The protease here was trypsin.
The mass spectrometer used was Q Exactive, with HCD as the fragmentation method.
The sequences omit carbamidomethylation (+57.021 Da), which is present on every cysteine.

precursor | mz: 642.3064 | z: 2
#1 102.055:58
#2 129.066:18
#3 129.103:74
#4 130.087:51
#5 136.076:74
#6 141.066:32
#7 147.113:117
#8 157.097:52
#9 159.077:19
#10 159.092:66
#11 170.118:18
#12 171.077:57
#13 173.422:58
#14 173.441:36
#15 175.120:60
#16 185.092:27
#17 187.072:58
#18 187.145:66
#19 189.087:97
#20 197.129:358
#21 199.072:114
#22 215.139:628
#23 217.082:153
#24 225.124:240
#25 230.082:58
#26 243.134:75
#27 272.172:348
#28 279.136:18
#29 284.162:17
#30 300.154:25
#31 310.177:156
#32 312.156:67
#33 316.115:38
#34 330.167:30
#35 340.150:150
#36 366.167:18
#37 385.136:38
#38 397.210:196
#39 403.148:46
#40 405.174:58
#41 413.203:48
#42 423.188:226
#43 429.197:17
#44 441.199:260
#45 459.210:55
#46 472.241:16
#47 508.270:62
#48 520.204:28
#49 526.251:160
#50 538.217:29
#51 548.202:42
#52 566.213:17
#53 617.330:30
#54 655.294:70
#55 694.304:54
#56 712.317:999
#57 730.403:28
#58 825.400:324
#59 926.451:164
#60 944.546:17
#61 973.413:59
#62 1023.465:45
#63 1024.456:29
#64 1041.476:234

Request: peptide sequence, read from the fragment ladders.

Precursor neutral mass is 1282.598 Da (m/z 642.3064, charge state 2+).

Reading from the C-terminal end, the y series starts at water plus a proton (19.018):
y1 147.113: +128.095 = K
y2 310.177: +163.064 = Y
y3 397.210: +87.033 = S
y4 526.251: +129.041 = E
y5 655.294: +129.043 = E
y6 712.317: +57.023 = G
y7 825.400: +113.083 = L/I
y8 926.451: +101.051 = T
y9 1041.476: +115.025 = D
From the end of the y ladder to the whole peptide (MH+): 242.13 = possibly E + L/I, or K + N

For the b series, read from the N-terminus and start from a proton (1.007):
b2 243.134: +242.127 = possibly E + L/I, or K + N
b4 459.210: +216.076 = possibly D + T, or E + S

Reading, N- to C-terminus: <242.127>DTLGEESYK (unresolved stretches are given as masses). Each L may be isoleucine.

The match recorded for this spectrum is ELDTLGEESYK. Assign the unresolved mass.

The gap of 242.127 is EL, calculated 242.127.
Its calculated mass is 1282.593 Da, and the precursor gives 1282.598.

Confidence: very high
Peaks accounted for: y1 = 147.11, y2 = 310.18, y3 = 397.21, y4 = 526.25, y5 = 655.29, y6 = 712.32, y7 = 825.40, y7²⁺ = 413.20, y8 = 926.45, y9 = 1041.48, b2 = 243.13, b4 = 459.21, y1-H2O = 129.10, y1-NH3 = 130.09, y6-H2O = 694.30, y9-H2O = 1023.47, y9-NH3 = 1024.46, b2-H2O = 225.12, b3-H2O = 340.15, b4-H2O = 441.20, a1 = 102.06, a2 = 215.14, a3 = 330.17, int. GE-CO = 159.08, int. GE = 187.07, int. DT-CO = 189.09, int. DT-H2O = 199.07, int. DT = 217.08, int. LGE = 300.15, int. GEE = 316.12, int. GEES = 403.15, int. LGEE = 429.20, imm. Y = 136.08